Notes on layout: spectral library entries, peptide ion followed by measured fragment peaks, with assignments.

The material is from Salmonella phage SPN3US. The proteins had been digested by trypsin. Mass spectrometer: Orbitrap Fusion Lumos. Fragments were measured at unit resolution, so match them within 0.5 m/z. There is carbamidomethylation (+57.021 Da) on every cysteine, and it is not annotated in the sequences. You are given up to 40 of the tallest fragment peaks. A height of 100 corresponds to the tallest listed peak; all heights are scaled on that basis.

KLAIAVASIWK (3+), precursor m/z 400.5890
114.2: 31% / 129.2: 31% [y1-H2O] / 130.2: 16% / 143.2: 19% / 147.2: 27% [y1] / 155.2: 32%
159.1: 71% [imm W] / 171.1: 11% / 173.2: 15% / 185.2: 15% / 197.2: 12% / 227.2: 12%
254.2: 18% / 256.1: 10% / 260.2: 12% / 272.2: 13% / 285.2: 11% [a3] / 286.1: 12%
288.2: 20% / 296.2: 10% / 298.2: 19% / 300.2: 15% / 313.2: 22% [b3] / 315.3: 10%
316.2: 20% [y2-NH3] / 333.2: 100% [y2] / 384.3: 29% / 398.3: 16% [a4] / 426.3: 34% [b4] / 446.2: 19% [y3]
469.3: 36% / 497.3: 89% [b5] / 498.3: 13% [b5 M+1] / 533.3: 45% [y4] / 545.3: 11% / 586.3: 11% [y5-H2O]
596.4: 23% [b6] / 604.3: 65% [y5] / 605.2: 13% [y5 M+1] / 703.4: 11% [y6]
Chance of being right: 0.99